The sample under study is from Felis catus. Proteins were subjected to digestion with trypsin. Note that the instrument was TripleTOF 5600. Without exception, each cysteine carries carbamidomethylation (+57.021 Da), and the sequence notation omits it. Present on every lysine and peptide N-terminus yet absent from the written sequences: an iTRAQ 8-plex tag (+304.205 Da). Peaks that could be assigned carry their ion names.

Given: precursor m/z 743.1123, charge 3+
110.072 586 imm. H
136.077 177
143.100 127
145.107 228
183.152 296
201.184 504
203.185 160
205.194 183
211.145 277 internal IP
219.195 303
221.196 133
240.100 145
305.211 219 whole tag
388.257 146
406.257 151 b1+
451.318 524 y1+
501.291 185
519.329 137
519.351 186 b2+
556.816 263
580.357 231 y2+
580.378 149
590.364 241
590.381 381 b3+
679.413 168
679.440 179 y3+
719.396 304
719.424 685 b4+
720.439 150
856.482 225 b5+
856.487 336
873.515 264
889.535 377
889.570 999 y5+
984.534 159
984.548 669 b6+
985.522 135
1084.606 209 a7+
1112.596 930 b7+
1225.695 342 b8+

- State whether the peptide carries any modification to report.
  No, nothing to report.

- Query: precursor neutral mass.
  2226.315 Da, which is the difference m/z − 1.00728 multiplied by 3.

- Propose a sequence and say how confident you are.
  1. TLAEHQQLIPLVEK: 99%

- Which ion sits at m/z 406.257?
  The ion observed at m/z 406.257 is b1+. It represents the first residue (T), charge 1+.